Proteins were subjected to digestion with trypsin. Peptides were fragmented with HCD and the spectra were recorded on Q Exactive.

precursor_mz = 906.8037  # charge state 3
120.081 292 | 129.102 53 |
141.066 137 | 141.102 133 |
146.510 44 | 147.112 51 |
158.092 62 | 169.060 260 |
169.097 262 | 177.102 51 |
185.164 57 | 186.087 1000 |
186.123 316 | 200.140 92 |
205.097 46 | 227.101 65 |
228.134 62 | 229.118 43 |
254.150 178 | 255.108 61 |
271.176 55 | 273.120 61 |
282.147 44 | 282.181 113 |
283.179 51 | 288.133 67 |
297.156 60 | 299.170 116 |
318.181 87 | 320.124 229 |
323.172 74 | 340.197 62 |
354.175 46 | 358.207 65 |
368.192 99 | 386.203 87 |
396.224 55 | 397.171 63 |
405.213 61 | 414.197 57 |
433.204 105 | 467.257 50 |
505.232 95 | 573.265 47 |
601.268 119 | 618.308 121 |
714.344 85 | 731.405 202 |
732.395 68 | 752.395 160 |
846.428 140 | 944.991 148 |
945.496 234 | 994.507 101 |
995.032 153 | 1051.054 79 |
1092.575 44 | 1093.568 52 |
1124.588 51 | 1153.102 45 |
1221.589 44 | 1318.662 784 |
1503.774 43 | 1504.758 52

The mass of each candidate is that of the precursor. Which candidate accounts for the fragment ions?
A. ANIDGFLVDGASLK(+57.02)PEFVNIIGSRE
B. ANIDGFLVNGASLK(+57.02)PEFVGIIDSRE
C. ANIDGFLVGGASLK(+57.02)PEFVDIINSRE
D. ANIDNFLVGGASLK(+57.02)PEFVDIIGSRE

Candidate C, ANIDGFLVGGASLK(+57.02)PEFVDIINSRE.

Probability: 90%
Fragment matches: 186.087 is b2+ | 1318.662 is y11+ | 120.081 is Imm-F | 169.060 is b2-NH3+ | 945.496 is y8+ | 320.124 is internal-DGF | 731.405 is y6+ | 752.395 is y12++ | 944.991 is y17++ | 846.428 is y7+ | 601.268 is b6-NH3+ | 299.170 is b3+ | 433.204 is internal-IDGF | 994.507 is b19++ | 505.232 is y4+ | 200.140 is internal-NI-CO | 386.203 is a4+ | 318.181 is internal-GFL | 714.344 is b7-NH3+ | 1051.054 is b20++ | 227.101 is internal-PE | 397.171 is b4-NH3+ | 158.092 is a2+ | 228.134 is internal-NI | 273.120 is internal-GGAS | 414.197 is b4+ | 271.176 is a3+ | 177.102 is internal-GF-CO | 1124.588 is y20++ | 205.097 is internal-GF | 1153.102 is y21++ | 1092.575 is y9+ | 282.147 is b3-NH3+ | 1503.774 is y12+ | 229.118 is internal-ID